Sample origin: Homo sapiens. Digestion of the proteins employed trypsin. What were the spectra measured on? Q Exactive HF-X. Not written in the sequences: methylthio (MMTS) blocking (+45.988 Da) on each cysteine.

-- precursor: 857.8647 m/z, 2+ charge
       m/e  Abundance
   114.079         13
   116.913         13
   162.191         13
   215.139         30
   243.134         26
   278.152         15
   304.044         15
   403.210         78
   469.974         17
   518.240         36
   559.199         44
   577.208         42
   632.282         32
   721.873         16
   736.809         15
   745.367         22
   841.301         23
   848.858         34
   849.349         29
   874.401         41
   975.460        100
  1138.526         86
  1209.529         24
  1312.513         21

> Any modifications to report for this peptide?
No, none to report.

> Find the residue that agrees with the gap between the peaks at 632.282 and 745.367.
Peak-to-peak difference 113.085; matches leucine or isoleucine (L/I), residue mass 113.084.

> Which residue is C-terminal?
R = arginine.

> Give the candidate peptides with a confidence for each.
EICNAYTELNDPMR (prob. 99%)

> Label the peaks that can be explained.
y8 at 975.460 | y9 at 1138.526 | y3 at 403.210 | b5-18 at 559.199 | b5 at 577.208 | y7 at 874.401 | y4 at 518.240 | precursor-18(2+) at 848.858 | y5 at 632.282 | a2 at 215.139 | precursor-17(2+) at 849.349 | b2 at 243.134 | y6 at 745.367 | b11 at 1312.513 | y12(2+) at 736.809

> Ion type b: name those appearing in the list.
b2, b5 and b11.

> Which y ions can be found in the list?
y3, y4, y5, y6, y7, y8, y9 and y12.

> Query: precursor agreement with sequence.
The m/z should be 857.8653 in theory, so the error is -0.7 ppm.

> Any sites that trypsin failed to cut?
No missed sites.